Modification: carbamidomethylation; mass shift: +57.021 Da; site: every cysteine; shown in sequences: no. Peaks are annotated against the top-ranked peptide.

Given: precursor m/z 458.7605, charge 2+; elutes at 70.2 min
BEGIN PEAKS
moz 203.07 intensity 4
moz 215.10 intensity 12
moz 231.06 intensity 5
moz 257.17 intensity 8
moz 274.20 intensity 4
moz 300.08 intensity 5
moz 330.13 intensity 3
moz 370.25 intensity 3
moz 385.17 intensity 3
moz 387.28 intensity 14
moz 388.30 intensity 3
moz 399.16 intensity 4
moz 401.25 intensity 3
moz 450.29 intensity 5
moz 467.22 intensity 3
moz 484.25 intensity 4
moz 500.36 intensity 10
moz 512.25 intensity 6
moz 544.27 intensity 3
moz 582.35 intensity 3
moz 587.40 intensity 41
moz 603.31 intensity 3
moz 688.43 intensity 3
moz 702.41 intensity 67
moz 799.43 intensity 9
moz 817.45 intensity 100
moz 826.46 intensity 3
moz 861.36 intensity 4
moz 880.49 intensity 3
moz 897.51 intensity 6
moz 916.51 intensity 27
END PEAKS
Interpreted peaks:
y_3 +LVR 387.28
y_4 +L 500.36
y_5 +S 587.40
y_6 +D 702.41
y_7 +D 817.45
b_2 +VD 215.10
b_3 +D 330.13
y_2-NH3 257.17
y_3-NH3 370.25
y_7-H2O 799.43
b_4-H2O 399.16
precursor 916.51
internal DS 203.07
Top candidate: VDDSLLVR
Reliability: very strong
Modified residues: none; Molecular formula: C39H69N11O14; Calculated mass: 915.5025 Da; Mass error: +4.3 ppm; Intensity explained: 81%; Backbone bonds with an ion: 5 of 7; Measured neutral mass: 915.506 Da; Residues whose order the peaks leave open: L6-R8

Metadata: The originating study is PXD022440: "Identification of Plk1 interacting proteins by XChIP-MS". Taxon: Xenopus laevis. Formaldehyde cross-linked nuclei, sonication, immunoprecipitation with anti-Plk1 or pre-immune serum on protein A Sepharose, short SDS-PAGE, in-gel trypsin digestion; nanoRSLC C18 75 cm, 180 min gradient, TripleTOF 4600, DDA top 20 CID. Proteolysis was carried out with trypsin. Analysis was carried out on TripleTOF 4600.